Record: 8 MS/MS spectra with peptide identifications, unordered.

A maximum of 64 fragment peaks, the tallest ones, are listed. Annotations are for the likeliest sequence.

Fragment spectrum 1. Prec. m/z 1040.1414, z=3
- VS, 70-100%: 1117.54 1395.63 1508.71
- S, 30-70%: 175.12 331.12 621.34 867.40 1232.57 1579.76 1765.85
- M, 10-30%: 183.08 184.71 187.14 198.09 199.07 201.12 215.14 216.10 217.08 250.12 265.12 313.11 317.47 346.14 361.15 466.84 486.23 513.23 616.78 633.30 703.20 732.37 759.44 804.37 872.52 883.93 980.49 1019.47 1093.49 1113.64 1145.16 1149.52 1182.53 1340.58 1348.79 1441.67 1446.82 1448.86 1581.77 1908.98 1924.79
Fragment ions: 175.12 y(1), 621.34 y(5), 867.40 y(7), 980.49 y(8), 1117.54 y(9), 1232.57 y(10), 1395.63 y(11), 1508.71 y(12), 1579.76 y(13), 1765.85 y(14), 217.08 b(2), 331.12 b(3), 199.07 b(2)-H2O, 313.11 b(3)-H2O, 187.14 internal-TL-CO, 198.09 internal-TN-H2O, 201.12 internal-SL, 215.14 internal-TL, 216.10 internal-TN, 265.12 internal-YT
Candidates:
#1 DTNYTLNTDSLDWALYDHLMDFLADR, probability 90%
Molecular formula: C138H200N34O47S; Protein: Complement component 1 Q subcomponent-binding protein, mitochondrial (C1QBP, Q07021); Taxon: Homo sapiens; Order not shown by the fragments: D1-T2, Y4-D12, M20-D21, F22-D25

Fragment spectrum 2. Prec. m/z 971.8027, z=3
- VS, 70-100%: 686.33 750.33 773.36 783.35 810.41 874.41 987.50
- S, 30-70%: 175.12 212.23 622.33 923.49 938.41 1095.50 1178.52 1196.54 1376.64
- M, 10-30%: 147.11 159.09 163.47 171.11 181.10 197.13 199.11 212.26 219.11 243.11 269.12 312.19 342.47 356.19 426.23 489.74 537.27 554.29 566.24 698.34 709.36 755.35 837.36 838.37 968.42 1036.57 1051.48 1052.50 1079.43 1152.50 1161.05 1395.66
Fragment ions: 175.12 y(1), 566.24 y(4), 750.33 y(6), 837.36 y(7), 938.41 y(8), 1051.48 y(9), 219.11 b(2), 783.35 b(7), 1095.50 b(11), 1196.54 b(12), 686.33 y(6)-CH4SO, 773.36 y(7)-CH4SO, 874.41 y(8)-CH4SO, 987.50 y(9)-CH4SO, 1178.52 b(12)-H2O, 1376.64 b(14)-H2O, 755.35 a(7), 312.19 internal-PTL, 356.19 internal-LNQ, 426.23 internal-PTLN, 554.29 internal-PTLNQ
Candidates:
#1 FAGQNQHPSGATPTLNQLLTSPSPM[Oxidation]M[Oxidation]R, probability 90%
Molecular formula: C123H197N37O41S2; Protein: AT-rich interactive domain-containing protein 1B (ARID1B, Q8NFD5); Taxon: Homo sapiens; Order not shown by the fragments: F1-A2, G3-H7, P8-A11, P13-L18, P22-S23, P24-M26

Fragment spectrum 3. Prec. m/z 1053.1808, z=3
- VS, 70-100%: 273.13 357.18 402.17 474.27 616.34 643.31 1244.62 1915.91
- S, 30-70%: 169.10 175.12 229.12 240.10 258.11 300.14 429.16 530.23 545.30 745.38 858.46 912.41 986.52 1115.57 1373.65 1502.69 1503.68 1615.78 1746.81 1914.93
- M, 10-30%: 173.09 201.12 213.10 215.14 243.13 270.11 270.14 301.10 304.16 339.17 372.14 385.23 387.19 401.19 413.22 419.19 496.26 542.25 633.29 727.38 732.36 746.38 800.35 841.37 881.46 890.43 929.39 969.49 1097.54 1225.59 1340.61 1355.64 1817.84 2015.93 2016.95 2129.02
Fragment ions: 175.12 y(1), 304.16 y(2), 474.27 y(4), 545.30 y(5), 616.34 y(6), 745.38 y(7), 858.46 y(8), 986.52 y(9), 1115.57 y(10), 1244.62 y(11), 1373.65 y(12), 1502.69 y(13), 1615.78 y(14), 1746.81 y(15), 1817.84 y(16), 2015.93 y(18), 2129.02 y(19), 273.13 b(2), 402.17 b(3), 530.23 b(4), 643.31 b(5), 727.38 y(7)-H2O, 969.49 y(9)-NH3, 1355.64 y(12)-H2O, 841.37 b(7)-H2O, 912.41 b(8)-H2O, 1225.59 b(11)-H2O, 169.10 internal-PA, 173.09 internal-TA, 201.12 internal-VE-CO, 215.14 internal-IT, 229.12 internal-VE, 240.10 internal-EQ-H2O, 243.13 internal-LE, 258.11 internal-EQ, 270.14 internal-TPA, 300.14 internal-PAM, 339.17 internal-VEQ-H2O, 357.18 internal-VEQ, 387.19 internal-DTAV, 401.19 internal-TPAM, 413.22 internal-PAML
Candidates:
#1 [Acetyl]-MVEQLDTAVITPAMLEEEEQLEAAGLER, probability 99%
Molecular formula: C134H221N33O50S2; Protein: Lymphoid-specific helicase (HELLS, Q9NRZ9); Taxon: Homo sapiens; Order not shown by the fragments: M1-V2, D6-V9, T11-P12, G25-L26

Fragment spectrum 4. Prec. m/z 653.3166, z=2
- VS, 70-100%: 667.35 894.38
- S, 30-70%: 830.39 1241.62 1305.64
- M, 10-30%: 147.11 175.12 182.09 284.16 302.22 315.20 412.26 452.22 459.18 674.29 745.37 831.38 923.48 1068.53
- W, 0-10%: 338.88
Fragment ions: 147.11 y(1), 315.20 y(3), 412.26 y(4), 674.29 b(6), 894.38 b(8), 452.22 b(4)-CH4SO
Candidates:
#1 RPM[Oxidation]DGTYGPPAK, probability 90%
Molecular formula: C56H88N16O18S; Protein: AT-rich interactive domain-containing protein 1A (ARID1A, O14497); Taxon: Homo sapiens; Order not shown by the fragments: R1-T6, Y7-G8, P10-A11

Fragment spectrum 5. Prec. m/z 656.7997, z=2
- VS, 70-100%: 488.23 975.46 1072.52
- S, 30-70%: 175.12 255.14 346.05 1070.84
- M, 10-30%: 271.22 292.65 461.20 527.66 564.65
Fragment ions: 175.12 y(1), 975.46 y(8), 488.23 y(8)++, 1072.52 y(9)
Candidates:
#1 [Gln->pyro-Glu]-QEPPQYSHTSR, probability 90%
Molecular formula: C56H81N17O20; Protein: Hepatocyte nuclear factor 1-beta (HNF1B, P35680); Taxon: Homo sapiens; Order not shown by the fragments: Q1-E2, P4-S10

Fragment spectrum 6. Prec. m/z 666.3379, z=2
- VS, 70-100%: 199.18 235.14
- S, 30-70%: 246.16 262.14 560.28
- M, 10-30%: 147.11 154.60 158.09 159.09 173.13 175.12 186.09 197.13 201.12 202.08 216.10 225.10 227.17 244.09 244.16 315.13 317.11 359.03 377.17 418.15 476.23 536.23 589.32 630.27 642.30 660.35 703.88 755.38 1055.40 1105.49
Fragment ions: 147.11 y(1), 262.14 y(2), 377.17 y(3), 476.23 y(4), 589.32 y(5), 660.35 y(6), 1105.49 y(10), 227.17 b(2), 199.18 a(2), 315.13 internal-NEA, 317.11 internal-SDN
Candidates:
#1 LISDNEALVDDK, probability 99%
Molecular formula: C56H94N14O23; Protein: Zinc finger protein 40 (HIVEP1, P15822); Taxon: Homo sapiens; Order not shown by the fragments: S3-E6

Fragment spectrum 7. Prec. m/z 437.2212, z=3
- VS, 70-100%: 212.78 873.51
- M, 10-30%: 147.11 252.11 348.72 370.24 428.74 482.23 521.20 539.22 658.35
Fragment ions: 147.11 y(1), 658.35 y(6), 252.11 b(2), 539.22 b(5), 482.23 b(9)++, 521.20 b(5)-H2O
Candidates:
#1 NHDTAISSHTVK, probability 90%
Molecular formula: C54H88N18O20; Protein: Outer kinetochore KNL1 complex subunit KNL1 (KNL1, Q8NG31); Taxon: Homo sapiens; Order not shown by the fragments: N1-H2, D3-A5, S7-H9, T10-V11

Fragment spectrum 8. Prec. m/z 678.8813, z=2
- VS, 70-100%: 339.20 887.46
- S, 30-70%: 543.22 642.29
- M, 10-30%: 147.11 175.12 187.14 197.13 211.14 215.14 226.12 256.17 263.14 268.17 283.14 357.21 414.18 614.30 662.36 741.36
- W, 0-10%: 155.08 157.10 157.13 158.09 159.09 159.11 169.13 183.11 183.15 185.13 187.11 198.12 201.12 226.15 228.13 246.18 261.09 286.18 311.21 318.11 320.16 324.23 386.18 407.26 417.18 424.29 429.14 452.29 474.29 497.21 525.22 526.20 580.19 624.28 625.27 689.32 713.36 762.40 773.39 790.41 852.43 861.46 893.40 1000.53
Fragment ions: 147.11 y(1), 246.18 y(2), 474.29 y(4), 662.36 y(6), 790.41 y(7), 887.46 y(8), 256.17 b(3), 357.21 b(4), 773.39 y(7)-NH3, 339.20 b(4)-H2O, 452.29 b(5)-H2O, 268.17 internal-ALT-H2O, 283.14 internal-PQG, 286.18 internal-ALT, 318.11 internal-GME, 414.18 internal-PQGM, 417.18 internal-GMEV, 543.22 internal-PQGME, 642.29 internal-PQGMEV
Candidates:
#1 AALTIPQGMEVVK, probability 99%
Molecular formula: C60H105N15O18S; Protein: PR domain-containing protein 11 (PRDM11, Q9NQV5); Taxon: Homo sapiens; Order not shown by the fragments: A1-L3, G8-M9, E10-V11

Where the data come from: This one is from Homo sapiens. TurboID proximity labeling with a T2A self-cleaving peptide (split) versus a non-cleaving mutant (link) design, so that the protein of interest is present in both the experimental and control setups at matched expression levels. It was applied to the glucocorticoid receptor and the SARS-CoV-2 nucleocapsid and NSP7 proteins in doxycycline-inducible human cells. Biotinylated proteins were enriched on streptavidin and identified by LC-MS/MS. Digestion of the proteins employed trypsin. Which instrument? Q Exactive HF. These are deconvoluted peaks, so an ion of higher charge, the precursor included, can appear at its 1+ m/z.